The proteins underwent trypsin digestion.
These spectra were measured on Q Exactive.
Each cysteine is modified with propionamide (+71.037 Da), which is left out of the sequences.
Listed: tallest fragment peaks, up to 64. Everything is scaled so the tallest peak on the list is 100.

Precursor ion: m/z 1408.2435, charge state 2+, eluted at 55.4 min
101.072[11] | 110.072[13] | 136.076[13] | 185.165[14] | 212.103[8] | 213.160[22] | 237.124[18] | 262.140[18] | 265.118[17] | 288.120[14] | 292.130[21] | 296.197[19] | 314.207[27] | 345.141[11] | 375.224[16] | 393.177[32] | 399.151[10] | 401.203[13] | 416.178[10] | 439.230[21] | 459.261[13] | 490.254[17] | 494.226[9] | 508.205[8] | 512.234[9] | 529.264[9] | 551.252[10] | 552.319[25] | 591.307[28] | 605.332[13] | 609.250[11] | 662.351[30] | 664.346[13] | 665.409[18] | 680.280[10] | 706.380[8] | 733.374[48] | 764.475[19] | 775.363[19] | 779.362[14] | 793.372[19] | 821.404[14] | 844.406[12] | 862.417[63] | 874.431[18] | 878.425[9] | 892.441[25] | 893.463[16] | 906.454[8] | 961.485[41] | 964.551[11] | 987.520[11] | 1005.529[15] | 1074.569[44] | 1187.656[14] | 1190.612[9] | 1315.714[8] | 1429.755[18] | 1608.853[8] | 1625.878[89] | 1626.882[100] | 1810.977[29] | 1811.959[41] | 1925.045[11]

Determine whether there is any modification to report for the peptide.
No, none to report.

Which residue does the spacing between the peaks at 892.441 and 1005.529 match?
Gap: 113.088 | Match: leucine or isoleucine (L/I) | Residue mass: 113.084

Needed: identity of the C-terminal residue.
K, that is, lysine.

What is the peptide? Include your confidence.
LVTYQTDALGQPVNQILVEAATDIDK
Posterior probability: 99%

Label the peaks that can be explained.
m/z 101.072: immonium Q
m/z 136.076: immonium Y
m/z 185.165: a2
m/z 213.160: b2
m/z 237.124: int(TY-CO)
m/z 262.140: y2
m/z 265.118: int(TY)
m/z 288.120: int(TDA)
m/z 292.130: int(YQ)
m/z 296.197: b3-H2O
m/z 314.207: b3
m/z 345.141: int(QTD)
m/z 375.224: y3
m/z 393.177: int(TYQ)
m/z 401.203: int(TDAL)
m/z 416.178: int(QTDA)
m/z 439.230: int(QPVN)
m/z 459.261: b4-H2O
m/z 490.254: y4
m/z 494.226: int(TYQT)
m/z 508.205: int(YQTD)
m/z 552.319: int(PVNQI)
m/z 605.332: b5
m/z 706.380: b6
m/z 733.374: y7
m/z 821.404: b7
m/z 844.406: y8-H2O
m/z 862.417: y8
m/z 874.431: b8-H2O
m/z 892.441: b8
m/z 961.485: y9
m/z 987.520: b9-H2O
m/z 1005.529: b9
m/z 1074.569: y10
m/z 1187.656: y11
m/z 1190.612: b11
m/z 1315.714: y12
m/z 1429.755: y13
m/z 1608.853: y15-NH3
m/z 1625.878: y15
m/z 1626.882: y15+i

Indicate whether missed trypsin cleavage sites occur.
Missed cleavages: none.